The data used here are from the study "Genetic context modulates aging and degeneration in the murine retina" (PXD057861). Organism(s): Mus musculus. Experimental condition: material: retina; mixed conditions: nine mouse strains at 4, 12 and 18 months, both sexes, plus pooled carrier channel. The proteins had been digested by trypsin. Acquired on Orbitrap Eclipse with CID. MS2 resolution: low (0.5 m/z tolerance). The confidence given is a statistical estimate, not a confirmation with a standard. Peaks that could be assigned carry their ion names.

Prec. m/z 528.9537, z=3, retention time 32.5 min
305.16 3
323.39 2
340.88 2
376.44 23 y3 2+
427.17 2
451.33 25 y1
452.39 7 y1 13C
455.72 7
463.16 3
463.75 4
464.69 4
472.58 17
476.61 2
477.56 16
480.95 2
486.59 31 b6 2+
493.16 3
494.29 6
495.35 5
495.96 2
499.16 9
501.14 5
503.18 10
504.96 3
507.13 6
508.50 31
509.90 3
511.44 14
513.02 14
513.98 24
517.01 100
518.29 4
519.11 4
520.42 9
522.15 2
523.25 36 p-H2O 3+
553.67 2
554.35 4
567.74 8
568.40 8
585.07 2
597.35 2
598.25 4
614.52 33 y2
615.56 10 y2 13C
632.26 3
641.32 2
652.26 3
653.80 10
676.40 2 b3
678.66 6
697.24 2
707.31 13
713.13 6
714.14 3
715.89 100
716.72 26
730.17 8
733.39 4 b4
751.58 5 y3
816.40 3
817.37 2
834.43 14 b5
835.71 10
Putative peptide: (tmtpro)-PNC(cam)GTHYK(tmtpro)
Confidence in the match: good
Other candidates: nothing close
Theoretical neutral mass: 1583.8375 Da
Precursor mass error: +1.1 ppm
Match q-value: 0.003